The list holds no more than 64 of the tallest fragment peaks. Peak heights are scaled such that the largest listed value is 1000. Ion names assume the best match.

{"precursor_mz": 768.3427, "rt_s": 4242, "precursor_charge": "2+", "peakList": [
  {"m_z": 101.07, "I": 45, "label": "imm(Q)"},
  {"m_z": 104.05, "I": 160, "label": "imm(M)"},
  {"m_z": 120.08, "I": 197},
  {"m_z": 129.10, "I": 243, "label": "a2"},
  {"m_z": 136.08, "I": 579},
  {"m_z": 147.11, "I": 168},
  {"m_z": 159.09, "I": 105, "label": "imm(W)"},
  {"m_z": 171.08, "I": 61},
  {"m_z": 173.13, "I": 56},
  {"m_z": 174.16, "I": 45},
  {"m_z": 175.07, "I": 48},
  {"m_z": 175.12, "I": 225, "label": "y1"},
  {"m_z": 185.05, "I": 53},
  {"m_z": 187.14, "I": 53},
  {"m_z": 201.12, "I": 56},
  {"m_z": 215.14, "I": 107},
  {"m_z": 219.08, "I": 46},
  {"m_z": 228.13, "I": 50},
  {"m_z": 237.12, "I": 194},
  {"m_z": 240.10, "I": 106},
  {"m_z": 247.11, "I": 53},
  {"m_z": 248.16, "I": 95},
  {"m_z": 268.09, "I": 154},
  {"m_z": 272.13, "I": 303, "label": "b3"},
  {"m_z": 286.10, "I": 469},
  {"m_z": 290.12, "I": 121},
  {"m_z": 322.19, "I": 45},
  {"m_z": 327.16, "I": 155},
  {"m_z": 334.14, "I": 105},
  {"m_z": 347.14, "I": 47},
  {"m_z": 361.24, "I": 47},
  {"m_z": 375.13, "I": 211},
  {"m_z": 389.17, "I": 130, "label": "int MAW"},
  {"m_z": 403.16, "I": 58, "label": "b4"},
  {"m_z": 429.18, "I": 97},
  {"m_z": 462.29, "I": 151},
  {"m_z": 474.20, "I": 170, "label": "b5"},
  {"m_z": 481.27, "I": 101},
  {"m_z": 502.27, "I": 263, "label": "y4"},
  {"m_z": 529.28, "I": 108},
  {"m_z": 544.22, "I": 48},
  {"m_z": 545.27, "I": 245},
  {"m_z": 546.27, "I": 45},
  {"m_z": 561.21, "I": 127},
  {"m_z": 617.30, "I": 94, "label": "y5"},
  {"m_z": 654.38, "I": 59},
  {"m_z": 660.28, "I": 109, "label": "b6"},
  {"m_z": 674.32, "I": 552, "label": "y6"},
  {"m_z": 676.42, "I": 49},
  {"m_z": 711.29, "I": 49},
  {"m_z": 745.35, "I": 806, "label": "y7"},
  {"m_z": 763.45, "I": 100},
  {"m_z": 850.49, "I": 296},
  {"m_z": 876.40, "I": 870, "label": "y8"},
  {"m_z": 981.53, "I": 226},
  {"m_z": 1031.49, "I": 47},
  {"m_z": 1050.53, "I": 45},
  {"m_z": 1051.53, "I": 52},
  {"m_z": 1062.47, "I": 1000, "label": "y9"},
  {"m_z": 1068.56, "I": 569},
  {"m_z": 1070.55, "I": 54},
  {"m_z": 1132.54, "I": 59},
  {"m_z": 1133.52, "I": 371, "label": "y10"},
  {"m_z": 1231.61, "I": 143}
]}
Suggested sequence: VGDMAWMAGDQQAR [99%]
Mods: none | Molecular formula: C63H98N20O21S2 | Calculated mass: 1534.6657 Da | Precursor error: +3.4 ppm | Share of listed intensity explained: 48% | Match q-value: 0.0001 | Source protein: Pyruvate dehydrogenase E1 component (VC_2414, Q9KPF4) | Species: Vibrio cholerae | Stretches of unproven order: V1-D3, Q11-A13

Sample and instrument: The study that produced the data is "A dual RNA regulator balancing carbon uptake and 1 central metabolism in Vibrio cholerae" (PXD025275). Species: Vibrio cholerae O1 biovar El Tor str. N16961. Experimental condition: material: cell lysate immunoprecipitate; genotype: wild type with empty vector control; treatment: anti-FLAG pull-down; medium: LB; time: mid-log phase. The proteins had been digested by trypsin. These are HCD spectra acquired on Q Exactive Plus.